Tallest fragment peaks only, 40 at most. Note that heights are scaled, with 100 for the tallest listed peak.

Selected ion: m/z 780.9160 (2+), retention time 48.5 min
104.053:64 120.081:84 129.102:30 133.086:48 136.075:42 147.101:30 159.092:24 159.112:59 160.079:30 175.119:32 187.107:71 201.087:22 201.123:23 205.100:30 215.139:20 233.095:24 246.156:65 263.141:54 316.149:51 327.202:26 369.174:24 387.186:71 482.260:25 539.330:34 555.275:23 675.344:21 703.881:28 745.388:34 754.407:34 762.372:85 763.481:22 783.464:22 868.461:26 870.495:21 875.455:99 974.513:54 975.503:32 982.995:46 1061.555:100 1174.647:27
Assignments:
- 1061.555: y10
- 875.455: y8
- 762.372: y7
- 387.186: b4
- 187.107: b2
- 246.156: y2
- 159.112: a2
- 316.149: b3
- 175.119: y1
- 1174.647: y11
- 482.260: b5-H2O
- 369.174: b4-H2O
- 201.123: internal LS
- 201.087: internal EA
- 675.344: y6
Peptide call: SVEALSVLSNSIDAR [very high, 99%]
Calculated mass: 1559.8155 Da; Explained intensity: 47%; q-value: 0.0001; Residues the ladder does not order: S1-V2, S6-V7, N10-D13

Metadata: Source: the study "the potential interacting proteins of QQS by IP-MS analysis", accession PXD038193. The sample was taken from Arabidopsis thaliana. Sample details: material: anthers; time: flower stage 12-15; genotype: QQS overexpression (35S:QQS-GFP); extract: anti-GFP immunoprecipitation. Peptides were produced with trypsin as the protease. How were the spectra acquired? On LTQ, using HCD.